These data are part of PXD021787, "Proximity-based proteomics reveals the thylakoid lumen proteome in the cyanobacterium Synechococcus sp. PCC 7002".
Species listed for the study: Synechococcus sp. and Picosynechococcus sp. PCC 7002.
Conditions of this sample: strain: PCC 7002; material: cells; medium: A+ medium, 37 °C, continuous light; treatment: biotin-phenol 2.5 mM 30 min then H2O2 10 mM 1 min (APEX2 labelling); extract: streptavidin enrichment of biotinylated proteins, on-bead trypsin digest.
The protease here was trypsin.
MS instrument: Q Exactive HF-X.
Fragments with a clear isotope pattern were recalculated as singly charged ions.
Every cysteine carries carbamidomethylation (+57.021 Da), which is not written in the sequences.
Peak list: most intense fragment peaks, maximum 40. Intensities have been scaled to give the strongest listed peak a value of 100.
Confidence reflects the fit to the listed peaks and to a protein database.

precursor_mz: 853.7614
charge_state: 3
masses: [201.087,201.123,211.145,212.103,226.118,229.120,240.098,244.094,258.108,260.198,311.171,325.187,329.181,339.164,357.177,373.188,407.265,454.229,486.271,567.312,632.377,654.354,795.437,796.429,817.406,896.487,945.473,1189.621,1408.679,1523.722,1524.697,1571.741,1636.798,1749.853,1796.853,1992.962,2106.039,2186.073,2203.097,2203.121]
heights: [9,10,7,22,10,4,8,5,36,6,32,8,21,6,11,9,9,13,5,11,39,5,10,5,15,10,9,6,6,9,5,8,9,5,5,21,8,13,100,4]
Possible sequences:
1) EAGVPLNELIDQSFQTYPQFLK plus a sodium ion in place of a proton (+21.982 Da), site not determined, probability 90%
Source protein: Phosphoglucosamine mutase (glmM, B1XP15)
Residues: 385-406
Neutral mass: 2558.262 Da
Explained peaks: 2203.10 y18+ | 632.38 y5+ | 258.11 b3+ | 329.18 a4+ | 1992.96 y16+ | 2186.07 y18-NH3+ | 454.23 b5+ | 357.18 b4+ | 567.31 b6+ | 896.49 y7+ | 226.12 internal-PQ | 795.44 y6+ | 1523.72 y12+ | 1636.80 y13+ | 373.19 internal-PQF | 407.27 y3+ | 201.09 b2+ | 325.19 internal-PLN | 240.10 b3-H2O+ | 2106.04 y17+ | 211.15 internal-PL | 339.16 b4-H2O+ | 260.20 y2+ | 244.09 internal-NE | 486.27 internal-PQFL